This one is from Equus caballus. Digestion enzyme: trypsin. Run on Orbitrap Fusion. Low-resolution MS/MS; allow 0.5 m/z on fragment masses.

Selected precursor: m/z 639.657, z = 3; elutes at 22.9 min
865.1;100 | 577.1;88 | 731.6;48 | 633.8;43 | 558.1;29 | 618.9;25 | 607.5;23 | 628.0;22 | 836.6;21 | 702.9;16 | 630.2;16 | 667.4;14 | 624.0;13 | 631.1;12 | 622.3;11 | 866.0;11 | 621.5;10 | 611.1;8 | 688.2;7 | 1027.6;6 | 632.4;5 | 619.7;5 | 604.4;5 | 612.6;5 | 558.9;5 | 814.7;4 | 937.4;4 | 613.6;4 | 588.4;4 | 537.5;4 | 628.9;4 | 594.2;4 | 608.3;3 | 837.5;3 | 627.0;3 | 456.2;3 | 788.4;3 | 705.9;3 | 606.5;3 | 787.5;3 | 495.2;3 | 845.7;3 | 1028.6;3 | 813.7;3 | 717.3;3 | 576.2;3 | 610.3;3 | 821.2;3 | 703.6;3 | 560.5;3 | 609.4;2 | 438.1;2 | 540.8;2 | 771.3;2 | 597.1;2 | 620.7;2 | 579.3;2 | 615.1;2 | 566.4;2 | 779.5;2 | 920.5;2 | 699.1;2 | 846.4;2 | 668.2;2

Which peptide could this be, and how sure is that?
  STGPLGASAAEEATELKER (almost certain)

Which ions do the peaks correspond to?
y11++ (624.0), y12++ (667.4), y13++ (702.9), y14++ (731.6), y16++ (836.6), y16+++ (558.1), y17++ (865.1), y17+++ (577.1), b5 (456.2), b14++ (622.3), p-H2O+++ (633.8)

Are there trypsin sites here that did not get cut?
Yes, 1; the enzyme did not cut after K17.

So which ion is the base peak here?
Assignment for m/z 865.1: y17++, i.e. the last 17 residues (GPLGASAAEEATELKER), charge 2+.

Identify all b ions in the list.
b5 and b14.

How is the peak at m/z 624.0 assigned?
The ion y11++ accounts for m/z 624.0: the last 11 residues (AAEEATELKER), charge 2+.